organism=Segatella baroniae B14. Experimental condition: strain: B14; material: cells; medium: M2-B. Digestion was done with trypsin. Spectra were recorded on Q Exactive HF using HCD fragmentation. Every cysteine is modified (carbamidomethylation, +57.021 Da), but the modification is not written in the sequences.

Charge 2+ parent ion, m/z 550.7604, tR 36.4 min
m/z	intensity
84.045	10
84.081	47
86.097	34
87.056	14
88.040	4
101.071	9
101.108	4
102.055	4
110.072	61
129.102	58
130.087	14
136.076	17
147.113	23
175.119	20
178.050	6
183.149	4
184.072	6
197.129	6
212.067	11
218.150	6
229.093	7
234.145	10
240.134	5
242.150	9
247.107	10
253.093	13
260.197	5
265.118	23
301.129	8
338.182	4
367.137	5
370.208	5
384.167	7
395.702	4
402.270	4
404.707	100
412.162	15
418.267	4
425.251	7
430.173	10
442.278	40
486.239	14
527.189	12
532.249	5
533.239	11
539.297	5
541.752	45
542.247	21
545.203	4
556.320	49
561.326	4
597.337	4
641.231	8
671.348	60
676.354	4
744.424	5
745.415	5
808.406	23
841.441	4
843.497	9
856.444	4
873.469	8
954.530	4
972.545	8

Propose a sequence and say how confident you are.
#1 EYHDNPGLR	99%

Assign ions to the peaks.
175.119: y1
442.278: y4
556.320: y5
671.348: y6
808.406: y7
404.707: y7^2+
486.239: y8^2+
430.173: b3
545.203: b4
425.251: y4-17
539.297: y5-17
395.702: y7-18^2+
412.162: b3-18
527.189: b4-18
641.231: b5-18
102.055: a1
265.118: a2
541.752: precursor-18^2+
542.247: precursor-17^2+
253.093: internal HD
301.129: internal YH
367.137: internal HDN
84.045: immonium E-18
86.097: immonium L/I
87.056: immonium N
88.040: immonium D
110.072: immonium H
136.076: immonium Y

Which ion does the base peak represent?
The annotation at m/z 404.707 is y7^2+, which stands for the last 7 residues (HDNPGLR), charge 2+.